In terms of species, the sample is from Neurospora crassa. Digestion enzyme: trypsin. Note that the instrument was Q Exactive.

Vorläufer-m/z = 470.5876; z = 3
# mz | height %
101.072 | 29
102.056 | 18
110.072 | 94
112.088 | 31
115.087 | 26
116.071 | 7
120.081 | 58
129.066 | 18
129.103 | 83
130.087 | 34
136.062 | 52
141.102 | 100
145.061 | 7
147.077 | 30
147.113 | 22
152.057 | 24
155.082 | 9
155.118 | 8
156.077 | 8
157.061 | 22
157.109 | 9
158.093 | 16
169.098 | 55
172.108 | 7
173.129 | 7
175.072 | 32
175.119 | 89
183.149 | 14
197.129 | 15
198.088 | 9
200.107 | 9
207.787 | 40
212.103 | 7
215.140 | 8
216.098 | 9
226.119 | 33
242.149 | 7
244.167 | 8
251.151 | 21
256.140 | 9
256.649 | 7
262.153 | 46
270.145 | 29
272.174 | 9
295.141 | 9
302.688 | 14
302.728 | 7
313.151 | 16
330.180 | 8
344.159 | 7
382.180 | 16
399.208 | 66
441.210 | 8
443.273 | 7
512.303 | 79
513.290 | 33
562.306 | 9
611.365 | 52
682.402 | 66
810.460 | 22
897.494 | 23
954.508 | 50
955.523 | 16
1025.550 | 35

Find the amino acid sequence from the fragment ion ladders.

The precursor is at m/z 470.5876, its charge is 3+, and its neutral mass is 1408.741 Da.

y-ion ladder, read starting at the C-terminus, from H2O plus a proton (19.018):
y1 175.119: +156.101 = R
y2 262.153: +87.034 = S
y3 399.208: +137.055 = H
y4 512.303: +113.095 = L/I
y5 611.365: +99.062 = V
y6 682.402: +71.037 = A
y7 810.460: +128.058 = Q
y8 897.494: +87.034 = S
y9 954.508: +57.014 = G
y10 1025.550: +71.042 = A
What is left from the last y ion to MH+: 384.20 = residues not identified by this step

The steps fix [384.20]AGSQAVLHSR, where a mass stands for residues that they leave open. Read L as L or I.

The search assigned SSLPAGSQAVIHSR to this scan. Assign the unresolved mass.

384.20 = SSLP (calculated 384.201)
The whole peptide comes to 1408.742 Da, against 1408.741 measured.

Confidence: 0.99
Matched peaks: y1 at 175.119, y2 at 262.153, y3 at 399.208, y3++ at 200.107, y4 at 512.303, y4++ at 256.649, y5 at 611.365, y6 at 682.402, y7 at 810.460, y8 at 897.494, y9 at 954.508, y10 at 1025.550, b2 at 175.072, y1-H2O at 157.109, y1-NH3 at 158.093, y3-NH3 at 382.180, b2-H2O at 157.061, b3-H2O at 270.145, a2 at 147.077, int. AG at 129.066, int. PA-CO at 141.102, int. GS at 145.061, int. PA at 169.098, int. SQ-H2O at 198.088, int. SQ at 216.098, int. PAG at 226.119, int. IH at 251.151, int. PAGS at 313.151, int. AGSQ at 344.159, int. PAGSQ at 441.210, immonium Q at 101.072, immonium H at 110.072, immonium R-NH3 at 112.088